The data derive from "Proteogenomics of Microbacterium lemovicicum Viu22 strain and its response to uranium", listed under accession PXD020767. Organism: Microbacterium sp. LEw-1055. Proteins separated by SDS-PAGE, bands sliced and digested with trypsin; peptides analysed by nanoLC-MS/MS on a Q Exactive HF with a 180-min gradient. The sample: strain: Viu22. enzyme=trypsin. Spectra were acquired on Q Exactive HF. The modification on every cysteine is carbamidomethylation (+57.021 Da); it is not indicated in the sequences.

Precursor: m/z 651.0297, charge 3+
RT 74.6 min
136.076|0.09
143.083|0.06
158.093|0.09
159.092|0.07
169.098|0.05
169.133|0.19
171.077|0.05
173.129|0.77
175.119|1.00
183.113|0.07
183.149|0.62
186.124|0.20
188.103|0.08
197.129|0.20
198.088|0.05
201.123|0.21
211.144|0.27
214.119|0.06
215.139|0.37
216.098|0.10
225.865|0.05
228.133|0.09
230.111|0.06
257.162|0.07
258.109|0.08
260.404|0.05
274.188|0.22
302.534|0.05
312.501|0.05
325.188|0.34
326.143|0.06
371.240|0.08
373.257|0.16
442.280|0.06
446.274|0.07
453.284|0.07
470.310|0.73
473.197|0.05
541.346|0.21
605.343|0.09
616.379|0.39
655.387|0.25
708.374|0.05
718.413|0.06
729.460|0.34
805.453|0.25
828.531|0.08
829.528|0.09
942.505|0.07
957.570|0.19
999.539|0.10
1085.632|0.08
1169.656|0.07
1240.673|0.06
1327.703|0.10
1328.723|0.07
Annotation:
136.076: immonium Y
158.093: y(1)-NH3
173.129: a(2)
175.119: y(1)
183.113: b(2)-H2O
186.124: y(3)++
201.123: b(2)
228.133: int(GLG)
257.162: y(2)-NH3
274.188: y(2)
325.188: int(PLN)
371.240: y(3)
442.280: y(4)
605.343: y(5)
718.413: y(6)
805.453: y(7)
942.505: y(8)
999.539: y(9)
1169.656: y(11)
1240.673: y(12)
1327.703: y(13)
1328.723: b(14)-H2O
Shortlist:
  TVPLNVSAGLGHSIYAPVR [high]
Mods: none | Matched intensity: 44% | Precursor neutral mass: 1950.067 Da
Likely co-fragmented peptide: NTQEVIGLALSR (2+), giving b(2) 216.098, y(4) 446.274, b(4) 473.197, y(6) 616.379, y(7) 729.460, y(8) 828.531, y(9) 957.570, y(10) 1085.632